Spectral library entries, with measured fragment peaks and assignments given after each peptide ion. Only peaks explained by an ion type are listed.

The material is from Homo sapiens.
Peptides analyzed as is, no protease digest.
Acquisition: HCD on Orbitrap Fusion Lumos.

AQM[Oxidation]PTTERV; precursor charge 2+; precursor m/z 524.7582
183.077	10	b2-NH3+
200.103	31	b2+
283.139	5	b3-CH4SO+
347.138	13	b3+
351.693	5	y6++
393.211	7	y7-CH4SO++
425.210	11	y7++
489.241	3	y8++
492.757	11	precursor-CH4SO++
504.279	4	y4+
585.300	3	int(PTTER)
605.325	6	y5+
684.369	7	y6-H2O+
702.378	100	y6+
785.414	12	y7-CH4SO+
849.414	34	y7+
How sure: 0.99

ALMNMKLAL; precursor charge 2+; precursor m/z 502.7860
132.102	35	y1+
157.134	100	a2+
185.128	48	b2+
203.139	11	y2+
246.091	22	int(MN)
260.143	10	int(MK)
377.131	11	int(MNM)
444.318	15	y4+
487.270	18	int(NMKL)
505.225	9	int(MNMK)
575.359	17	y5+
689.346	28	b6+
689.403	35	y6+
802.433	19	b7+
820.442	42	y7+
873.468	11	b8+
How sure: 0.99

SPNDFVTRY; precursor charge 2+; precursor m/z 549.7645
120.081	38	immonium F
136.076	60	immonium Y
157.097	44	a2+
182.081	41	y1+
185.092	28	b2+
414.162	17	b4+
439.230	34	y3+
506.249	52	y8++
538.298	45	y4+
541.251	18	precursor-NH3++
685.367	64	y5+
800.394	61	y6+
914.436	100	y7+
How sure: 0.99

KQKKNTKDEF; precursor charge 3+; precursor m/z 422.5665
120.081	100	b2-H2O++
166.086	85	y1+
239.150	17	b2-H2O+
240.134	27	b2-NH3+
245.077	10	int(DE)
248.666	14	b4-NH3++
277.118	17	y2-H2O+
416.891	72	precursor-NH3+++
505.270	11	y8++
542.295	21	b9-NH3++
550.807	30	b9++
560.292	24	y9-H2O++
560.788	37	y9-NH3++
569.300	14	y9++
639.299	14	y5+
753.337	13	y6+
How sure: 0.99